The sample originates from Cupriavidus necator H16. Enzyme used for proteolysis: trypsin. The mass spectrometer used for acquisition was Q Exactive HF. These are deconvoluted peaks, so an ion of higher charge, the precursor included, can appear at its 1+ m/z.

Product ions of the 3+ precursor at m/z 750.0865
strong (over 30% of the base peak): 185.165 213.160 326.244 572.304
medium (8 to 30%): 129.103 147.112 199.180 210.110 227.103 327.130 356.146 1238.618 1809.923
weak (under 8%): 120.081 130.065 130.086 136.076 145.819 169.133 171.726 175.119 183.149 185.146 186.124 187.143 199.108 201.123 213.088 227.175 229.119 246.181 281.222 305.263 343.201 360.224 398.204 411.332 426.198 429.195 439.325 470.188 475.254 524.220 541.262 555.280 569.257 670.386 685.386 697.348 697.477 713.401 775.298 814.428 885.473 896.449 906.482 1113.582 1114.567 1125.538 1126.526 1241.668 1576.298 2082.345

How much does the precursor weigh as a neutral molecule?
2247.238 Da, calculated as (m/z − 1.00728) × 3.

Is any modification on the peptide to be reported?
No modification to report.

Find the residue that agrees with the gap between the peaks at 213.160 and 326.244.
The spacing comes out at 113.084. That corresponds to leucine or isoleucine (L/I), residue mass 113.084.

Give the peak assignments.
{"129.103": "y1-H2O", "130.086": "y1-NH3", "147.112": "y1", "185.165": "a2", "199.108": "int PE-CO", "199.180": "int LI-CO", "201.123": "int DL-CO", "213.088": "int PD", "213.160": "b2", "227.103": "int PE", "227.175": "int LI", "229.119": "int DL", "246.181": "y2", "326.244": "b3", "327.130": "int PDN", "343.201": "y6++", "356.146": "int PEE", "360.224": "y3", "411.332": "a4", "426.198": "int PDNV", "429.195": "int DLAE", "439.325": "b4", "470.188": "int PEEN", "475.254": "y4", "555.280": "y5-NH3", "569.257": "int PEENV", "572.304": "y5", "685.386": "y6", "697.348": "int PEENVK", "814.428": "y7", "885.473": "y8", "896.449": "y16-H2O++", "1113.582": "y10", "1241.668": "y11", "1809.923": "y16"}

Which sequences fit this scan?
LVLIPEENVKDLAEIPDNVK
Confidence in the match: 99%

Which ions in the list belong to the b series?
b2, b3 and b4.

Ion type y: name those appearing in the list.
y1, y2, y3, y4, y5, y6, y7, y8, y10, y11 and y16.